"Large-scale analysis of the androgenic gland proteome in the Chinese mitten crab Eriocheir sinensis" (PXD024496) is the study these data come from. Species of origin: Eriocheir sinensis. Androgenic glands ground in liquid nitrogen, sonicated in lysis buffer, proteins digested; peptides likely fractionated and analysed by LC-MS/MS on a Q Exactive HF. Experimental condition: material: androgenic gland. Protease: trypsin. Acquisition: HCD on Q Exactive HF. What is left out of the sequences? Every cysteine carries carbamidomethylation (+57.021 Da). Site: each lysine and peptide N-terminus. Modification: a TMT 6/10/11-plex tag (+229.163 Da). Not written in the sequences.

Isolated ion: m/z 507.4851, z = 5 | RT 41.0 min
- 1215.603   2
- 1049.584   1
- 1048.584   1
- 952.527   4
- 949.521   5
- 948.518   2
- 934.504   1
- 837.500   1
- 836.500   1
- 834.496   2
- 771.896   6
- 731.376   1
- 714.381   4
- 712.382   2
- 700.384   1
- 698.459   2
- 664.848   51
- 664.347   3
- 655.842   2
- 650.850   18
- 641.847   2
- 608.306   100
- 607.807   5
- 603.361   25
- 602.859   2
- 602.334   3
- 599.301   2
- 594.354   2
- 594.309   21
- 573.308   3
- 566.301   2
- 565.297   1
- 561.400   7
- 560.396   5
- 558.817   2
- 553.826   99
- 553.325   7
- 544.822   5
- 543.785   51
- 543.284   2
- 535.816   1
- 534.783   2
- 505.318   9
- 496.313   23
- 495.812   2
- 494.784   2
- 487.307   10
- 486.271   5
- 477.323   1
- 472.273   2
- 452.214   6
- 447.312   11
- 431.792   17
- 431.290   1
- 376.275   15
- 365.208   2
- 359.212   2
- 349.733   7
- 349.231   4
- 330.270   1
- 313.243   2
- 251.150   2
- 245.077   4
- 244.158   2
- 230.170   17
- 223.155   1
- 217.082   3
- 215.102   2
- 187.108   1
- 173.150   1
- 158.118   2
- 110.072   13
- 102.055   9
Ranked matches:
- EVDRLEDELVN(deam)EKEK	very strong
PTMs: deamidation on N11
Molecular formula: C101[13C]12H188N23[15N]3O38
Precursor error: -0.0 ppm
Matched intensity: 75%
Cleavages seen: 12 of 14
Neutral mass: 2532.389 Da
Labelled peaks: {"608.306": "b8++", "553.826": "y5++", "664.848": "b9++", "543.785": "b7++", "603.361": "y6++", "496.313": "y4++", "431.792": "y3++", "230.170": "cleaved tag", "376.275": "y1+", "487.307": "y2-H2O+", "505.318": "y2+", "102.055": "Imm-E", "771.896": "b11++", "544.822": "y5-H2O++", "486.271": "b6++", "714.381": "b10++", "245.077": "internal-ED", "602.334": "y11+++", "217.082": "internal-ED-CO", "573.308": "b3+", "594.354": "y6-H2O++", "655.842": "b9-H2O++", "365.208": "b4++", "1215.603": "b8+", "534.783": "b7-H2O++", "215.102": "internal-VD", "599.301": "b8-H2O++", "244.158": "y2-H2O++", "359.212": "b1+", "712.382": "b4-NH3+", "731.376": "internal-N(deam)EKE", "187.108": "internal-VD-CO"}